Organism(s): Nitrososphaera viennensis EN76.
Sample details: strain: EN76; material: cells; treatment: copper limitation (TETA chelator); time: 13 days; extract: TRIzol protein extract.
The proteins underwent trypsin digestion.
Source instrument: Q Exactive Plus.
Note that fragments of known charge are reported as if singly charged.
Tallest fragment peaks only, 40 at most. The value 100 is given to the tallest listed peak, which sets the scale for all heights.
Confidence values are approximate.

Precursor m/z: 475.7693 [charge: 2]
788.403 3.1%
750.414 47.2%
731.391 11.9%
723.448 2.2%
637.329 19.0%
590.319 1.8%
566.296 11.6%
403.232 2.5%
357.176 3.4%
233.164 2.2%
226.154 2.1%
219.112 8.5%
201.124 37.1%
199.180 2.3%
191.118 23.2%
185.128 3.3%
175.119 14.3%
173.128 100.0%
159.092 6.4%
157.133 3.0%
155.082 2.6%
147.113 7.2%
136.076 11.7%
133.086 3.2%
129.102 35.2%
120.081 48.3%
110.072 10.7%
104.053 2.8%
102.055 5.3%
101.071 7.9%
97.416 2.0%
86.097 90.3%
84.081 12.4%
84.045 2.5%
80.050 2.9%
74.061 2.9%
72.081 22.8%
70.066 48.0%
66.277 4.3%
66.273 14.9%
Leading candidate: TVLAYLDR
Certainty: firm, 99%
Alternative assignments: nothing close
Precursor mass error: +0.8 ppm
Cleavages seen: 5 of 7
Protein: Putative agmatinase (NVIE_016870, A0A060HS16)
Observed mass: 949.524 Da
Peak identities: 72.081 -> immonium V, 74.061 -> a1, 86.097 -> immonium L/I, 136.076 -> immonium Y, 157.133 -> internal LA-CO, 173.128 -> a2, 175.119 -> y1, 185.128 -> internal LA, 201.124 -> b2, 403.232 -> y3, 566.296 -> y4, 637.329 -> y5, 750.414 -> y6